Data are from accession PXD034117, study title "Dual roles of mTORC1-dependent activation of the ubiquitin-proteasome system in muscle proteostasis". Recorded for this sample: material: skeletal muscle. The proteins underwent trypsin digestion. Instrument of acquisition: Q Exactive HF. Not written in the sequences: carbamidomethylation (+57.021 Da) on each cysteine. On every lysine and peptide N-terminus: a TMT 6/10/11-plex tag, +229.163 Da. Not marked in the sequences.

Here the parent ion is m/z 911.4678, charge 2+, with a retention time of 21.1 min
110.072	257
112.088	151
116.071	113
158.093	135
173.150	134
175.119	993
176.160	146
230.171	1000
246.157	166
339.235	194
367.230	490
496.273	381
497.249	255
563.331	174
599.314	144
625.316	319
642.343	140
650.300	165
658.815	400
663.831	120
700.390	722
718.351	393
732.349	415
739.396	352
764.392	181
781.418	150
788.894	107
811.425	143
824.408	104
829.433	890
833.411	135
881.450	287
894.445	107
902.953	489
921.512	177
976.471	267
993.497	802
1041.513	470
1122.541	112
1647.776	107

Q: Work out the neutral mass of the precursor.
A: 1820.921 Da, i.e. (m/z − 1.00728) × 2.

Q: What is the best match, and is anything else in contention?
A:
1) HEERPDEHGFIAR (99%)

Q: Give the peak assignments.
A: imm H = 110.072, imm R-NH3 = 112.088, y1-NH3 = 158.093, y1 = 175.119, cleaved tag = 230.171, y2 = 246.157, a1 = 339.235, b1 = 367.230, b2 = 496.273, b6++ = 497.249, y5 = 563.331, y10++ = 599.314, b3 = 625.316, b9-NH3++ = 650.300, b9++ = 658.815, y11++ = 663.831, y6 = 700.390, b10++ = 732.349, b4-NH3 = 764.392, b4 = 781.418, b11++ = 788.894, y7-H2O = 811.425, b12++ = 824.408, y7 = 829.433, p-NH3++ = 902.953, b6-NH3 = 976.471, b6 = 993.497, y9 = 1041.513, b7 = 1122.541